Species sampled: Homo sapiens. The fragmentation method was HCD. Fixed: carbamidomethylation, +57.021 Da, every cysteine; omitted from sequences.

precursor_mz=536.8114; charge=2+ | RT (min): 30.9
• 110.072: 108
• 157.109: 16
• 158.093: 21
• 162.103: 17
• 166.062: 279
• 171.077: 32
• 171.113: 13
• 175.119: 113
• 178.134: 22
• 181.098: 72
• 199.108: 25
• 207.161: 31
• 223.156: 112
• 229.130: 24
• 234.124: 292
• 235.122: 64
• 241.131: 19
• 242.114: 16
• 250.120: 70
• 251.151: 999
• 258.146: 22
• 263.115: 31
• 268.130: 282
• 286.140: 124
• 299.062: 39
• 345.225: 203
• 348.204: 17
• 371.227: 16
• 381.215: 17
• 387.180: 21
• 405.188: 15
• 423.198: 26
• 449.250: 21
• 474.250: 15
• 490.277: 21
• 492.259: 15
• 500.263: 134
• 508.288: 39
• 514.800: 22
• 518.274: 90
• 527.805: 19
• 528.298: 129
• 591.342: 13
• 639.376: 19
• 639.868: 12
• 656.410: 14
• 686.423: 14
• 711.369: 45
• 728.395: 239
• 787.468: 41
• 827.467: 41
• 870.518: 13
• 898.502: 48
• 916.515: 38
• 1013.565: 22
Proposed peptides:
  RETLIDVAR: confident, 99%
Modifications: none
Error: +4.3 ppm
Share of listed intensity explained: 26%
Bond coverage: 6 of 8
From protein: T-complex protein 1 subunit zeta (CCT6A, P40227)
Protein positions: 145-153
Organism: Homo sapiens
Residues the ladder does not order: L4-D6
Fragment ions: y(1)-18 157.109, y(1)-17 158.093, y(1) 175.119, y(2)-17 229.130, internal-DVA 286.140, y(3) 345.225, precursor-18^2 527.805, precursor-17^2 528.298, y(6) 686.423, b(6)-17 711.369, b(6) 728.395, y(7) 787.468, b(7) 827.467, b(8) 898.502, y(8) 916.515